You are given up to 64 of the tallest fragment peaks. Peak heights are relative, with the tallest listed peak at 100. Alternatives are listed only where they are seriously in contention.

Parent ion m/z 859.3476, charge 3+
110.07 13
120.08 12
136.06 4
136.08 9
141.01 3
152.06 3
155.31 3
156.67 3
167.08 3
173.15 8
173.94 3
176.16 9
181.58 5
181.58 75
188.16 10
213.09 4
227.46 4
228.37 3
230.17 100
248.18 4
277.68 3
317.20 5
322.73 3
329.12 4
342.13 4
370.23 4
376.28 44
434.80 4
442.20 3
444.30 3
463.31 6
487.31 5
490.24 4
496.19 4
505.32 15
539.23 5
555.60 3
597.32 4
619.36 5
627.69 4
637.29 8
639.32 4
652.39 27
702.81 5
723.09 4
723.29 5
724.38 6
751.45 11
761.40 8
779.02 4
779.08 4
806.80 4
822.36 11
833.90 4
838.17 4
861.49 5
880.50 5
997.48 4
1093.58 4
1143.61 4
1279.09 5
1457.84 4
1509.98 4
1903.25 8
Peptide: unassigned
Measured neutral mass: 2575.021 Da

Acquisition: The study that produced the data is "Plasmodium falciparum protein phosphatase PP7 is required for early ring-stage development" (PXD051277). Organism of origin: Plasmodium falciparum 3D7. The sample: strain: 3D7 DiCre PP7-HA:loxP; material: schizonts (saponin-lysed parasite pellet); medium: RPMI 1640 with Albumax II in human erythrocytes; extract: SMOAC phosphopeptide enrichment, basic reversed-phase fractionation; tmt channels: vehicle (DMSO) vs rapamycin-induced PP7 disruption, 5 each; fraction: fraction 4. The peptides result from digestion with trypsin. Mass spectrometer: Orbitrap Eclipse. Fragmentation method: HCD.